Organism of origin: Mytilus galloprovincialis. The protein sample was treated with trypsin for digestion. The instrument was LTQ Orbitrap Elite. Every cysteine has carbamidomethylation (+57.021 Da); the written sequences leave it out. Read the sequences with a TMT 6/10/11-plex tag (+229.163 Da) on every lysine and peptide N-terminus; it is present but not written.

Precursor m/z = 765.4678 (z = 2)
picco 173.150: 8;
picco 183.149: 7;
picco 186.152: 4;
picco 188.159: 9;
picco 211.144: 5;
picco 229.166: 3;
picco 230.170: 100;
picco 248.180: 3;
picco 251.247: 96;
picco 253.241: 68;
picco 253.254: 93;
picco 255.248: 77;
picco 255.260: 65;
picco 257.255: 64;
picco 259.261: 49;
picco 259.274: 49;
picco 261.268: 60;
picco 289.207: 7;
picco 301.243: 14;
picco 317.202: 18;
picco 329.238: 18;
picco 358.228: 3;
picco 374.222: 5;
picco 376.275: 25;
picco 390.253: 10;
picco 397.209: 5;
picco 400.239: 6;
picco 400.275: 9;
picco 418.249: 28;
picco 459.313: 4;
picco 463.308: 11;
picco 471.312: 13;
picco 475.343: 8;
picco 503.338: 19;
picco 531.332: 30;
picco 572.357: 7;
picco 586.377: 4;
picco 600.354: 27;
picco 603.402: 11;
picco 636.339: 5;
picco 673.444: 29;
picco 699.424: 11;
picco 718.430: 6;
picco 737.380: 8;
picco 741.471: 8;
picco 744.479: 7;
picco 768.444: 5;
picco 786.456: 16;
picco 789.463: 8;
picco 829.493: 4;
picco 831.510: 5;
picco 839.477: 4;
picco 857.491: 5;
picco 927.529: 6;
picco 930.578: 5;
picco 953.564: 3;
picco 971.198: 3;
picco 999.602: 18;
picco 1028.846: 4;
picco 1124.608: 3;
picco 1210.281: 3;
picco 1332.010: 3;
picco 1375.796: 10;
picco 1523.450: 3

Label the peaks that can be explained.
376.28 → y1 +K
463.31 → y2 +S
673.44 → y4 +PL
744.48 → y5 +A
831.51 → y6 +S
930.58 → y7 +V
329.24 → b1 +V
400.28 → b2 +A
471.31 → b3 +A
600.35 → b4 +E
699.42 → b5 +V
786.46 → b6 +S
857.49 → b7 +A
768.44 → b6-18
839.48 → b7-18
301.24 → a1
572.36 → a4
829.49 → a7
230.17 → tag ion

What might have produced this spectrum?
{"VAAEVSAPLSK": 0.99}